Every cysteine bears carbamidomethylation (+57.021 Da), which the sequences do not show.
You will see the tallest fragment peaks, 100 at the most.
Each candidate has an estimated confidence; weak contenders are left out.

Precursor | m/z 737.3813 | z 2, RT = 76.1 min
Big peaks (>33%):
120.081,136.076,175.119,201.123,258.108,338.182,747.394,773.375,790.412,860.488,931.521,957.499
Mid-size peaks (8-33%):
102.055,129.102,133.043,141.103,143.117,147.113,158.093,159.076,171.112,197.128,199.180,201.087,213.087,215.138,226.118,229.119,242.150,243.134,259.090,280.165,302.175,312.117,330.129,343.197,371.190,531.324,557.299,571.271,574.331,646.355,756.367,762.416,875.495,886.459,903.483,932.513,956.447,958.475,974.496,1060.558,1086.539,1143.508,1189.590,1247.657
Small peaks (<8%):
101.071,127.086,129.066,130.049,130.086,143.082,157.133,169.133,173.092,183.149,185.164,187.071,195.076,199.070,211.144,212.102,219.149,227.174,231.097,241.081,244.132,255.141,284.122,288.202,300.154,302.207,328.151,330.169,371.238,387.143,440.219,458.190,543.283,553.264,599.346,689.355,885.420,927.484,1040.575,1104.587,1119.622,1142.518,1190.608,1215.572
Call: AGIEEAITDLK[Carbamyl]DR
How sure: likely
Observed mass: 1472.748 Da
Fragment annotation: 101.071 is a2; 102.055 is imm E; 129.066 is b2; 158.093 is y1-NH3; 175.119 is y1; 242.150 is b3; 300.154 is int. GIE; 312.117 is int. EEA-H2O; 330.129 is int. EEA; 343.197 is a4; 371.190 is b4; 543.283 is y9-H2O^2+; 553.264 is b6-H2O; 557.299 is y4-NH3; 571.271 is b6; 574.331 is y4; 689.355 is y5; 773.375 is y6-NH3; 790.412 is y6; 886.459 is y7-NH3; 903.483 is y7; 957.499 is y8-NH3; 1086.539 is y9-NH3; 1215.572 is y10-NH3

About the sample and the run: The specimen is from Phaeodactylum tricornutum. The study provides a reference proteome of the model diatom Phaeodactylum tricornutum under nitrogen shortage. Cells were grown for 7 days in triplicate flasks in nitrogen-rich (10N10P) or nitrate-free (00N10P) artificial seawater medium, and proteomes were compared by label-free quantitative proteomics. The sample: strain: Pt1 CCMP2561; material: cells; time: 7 days. Digestion was done with trypsin. Recorded with HCD fragmentation (instrument: Q Exactive HF).